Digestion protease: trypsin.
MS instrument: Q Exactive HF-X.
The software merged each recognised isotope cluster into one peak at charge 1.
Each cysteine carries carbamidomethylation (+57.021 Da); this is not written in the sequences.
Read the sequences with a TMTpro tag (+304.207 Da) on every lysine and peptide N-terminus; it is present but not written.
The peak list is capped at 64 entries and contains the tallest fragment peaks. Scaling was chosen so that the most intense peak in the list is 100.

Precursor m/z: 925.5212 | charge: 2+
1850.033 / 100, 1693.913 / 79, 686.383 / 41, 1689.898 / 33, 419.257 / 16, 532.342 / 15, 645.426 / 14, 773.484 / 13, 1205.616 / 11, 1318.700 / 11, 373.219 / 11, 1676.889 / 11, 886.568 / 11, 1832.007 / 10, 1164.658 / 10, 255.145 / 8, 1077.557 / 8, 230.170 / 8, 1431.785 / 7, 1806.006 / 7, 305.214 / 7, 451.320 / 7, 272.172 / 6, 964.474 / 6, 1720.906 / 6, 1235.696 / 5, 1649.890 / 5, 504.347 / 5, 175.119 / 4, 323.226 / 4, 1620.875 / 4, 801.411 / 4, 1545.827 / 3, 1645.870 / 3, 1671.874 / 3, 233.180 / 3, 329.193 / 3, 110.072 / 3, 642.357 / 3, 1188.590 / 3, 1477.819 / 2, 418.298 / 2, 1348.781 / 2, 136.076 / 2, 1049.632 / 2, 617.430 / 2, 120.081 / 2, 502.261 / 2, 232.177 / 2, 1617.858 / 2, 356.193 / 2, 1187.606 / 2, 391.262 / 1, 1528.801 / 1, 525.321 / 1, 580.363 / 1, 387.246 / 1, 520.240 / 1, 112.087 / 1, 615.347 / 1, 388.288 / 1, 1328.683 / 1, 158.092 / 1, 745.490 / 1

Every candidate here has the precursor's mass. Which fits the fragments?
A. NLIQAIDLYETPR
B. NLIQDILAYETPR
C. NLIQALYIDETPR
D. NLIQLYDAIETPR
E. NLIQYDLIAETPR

D (NLIQLYDAIETPR). b and y ion matches: 14 for A, 14 for B, 14 for C, 22 for D and 16 for E.

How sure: high, 99%
Annotated peaks: R-NH3 immonium = 112.087, Y immonium = 136.076, y1-NH3 = 158.092, y1 = 175.119, y2-NH3 = 255.145, y2 = 272.172, tag ion = 305.214, y3-NH3 = 356.193, y3 = 373.219, a1 = 391.262, b1 = 419.257, y4 = 502.261, a2 = 504.347, int. QLYD = 520.240, b2 = 532.342, y5 = 615.347, a3 = 617.430, b3 = 645.426, y6 = 686.383, a4 = 745.490, b4 = 773.484, y7 = 801.411, b5 = 886.568, y8 = 964.474, b6 = 1049.632, y9 = 1077.557, b7 = 1164.658, y10-H2O = 1187.606, y10-NH3 = 1188.590, y10 = 1205.616, b8 = 1235.696, y11 = 1318.700, b9 = 1348.781, y12 = 1431.785, b10 = 1477.819, prec = 1850.033